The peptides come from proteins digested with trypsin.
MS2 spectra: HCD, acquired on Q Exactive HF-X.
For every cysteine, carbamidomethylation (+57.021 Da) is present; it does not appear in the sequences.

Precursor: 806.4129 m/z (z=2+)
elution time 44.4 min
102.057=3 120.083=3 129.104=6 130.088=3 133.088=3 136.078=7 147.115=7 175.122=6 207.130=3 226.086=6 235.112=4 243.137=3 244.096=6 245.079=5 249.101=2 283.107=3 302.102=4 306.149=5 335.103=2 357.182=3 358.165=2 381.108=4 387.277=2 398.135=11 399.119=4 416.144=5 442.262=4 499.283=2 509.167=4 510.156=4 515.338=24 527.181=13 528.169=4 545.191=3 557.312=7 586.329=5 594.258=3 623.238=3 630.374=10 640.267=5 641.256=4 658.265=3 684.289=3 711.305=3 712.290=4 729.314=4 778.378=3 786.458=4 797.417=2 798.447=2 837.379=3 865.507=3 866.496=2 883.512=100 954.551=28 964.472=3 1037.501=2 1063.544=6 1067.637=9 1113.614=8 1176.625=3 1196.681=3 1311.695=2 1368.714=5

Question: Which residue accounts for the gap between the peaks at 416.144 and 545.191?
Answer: The gap equals 129.047 and corresponds to glutamate (E), which has a residue mass of 129.043.

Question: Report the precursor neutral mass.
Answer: Evaluating 2 × (m/z − 1.00728) gives 1610.811 Da.

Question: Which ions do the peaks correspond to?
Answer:
mz,ion
175.122,y1 +R
387.277,y3 +LV
515.338,y4 +Q
786.458,y7 +GVN(deam)
883.512,y8 +P
442.262,y8 2+
954.551,y9 +A
1067.637,y10 +L
1196.681,y11 +E
244.096,b2 +EN
416.144,b4 +GD
545.191,b5 +E
729.314,b7 +LA
226.086,b2-H2O
283.107,b3-H2O
398.135,b4-H2O
399.119,b4-NH3
527.181,b5-H2O
528.169,b5-NH3
640.267,b6-H2O
641.256,b6-NH3
711.305,b7-H2O
712.290,b7-NH3
102.057,a1
243.137,int. EL
245.079,int. DE
302.102,int. GDE
357.182,int. N(deam)QL
358.165,int. DEL

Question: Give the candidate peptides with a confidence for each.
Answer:
1) ENGDELAPGVN(deam)QLVR: firm

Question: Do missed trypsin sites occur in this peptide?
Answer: Count: 0.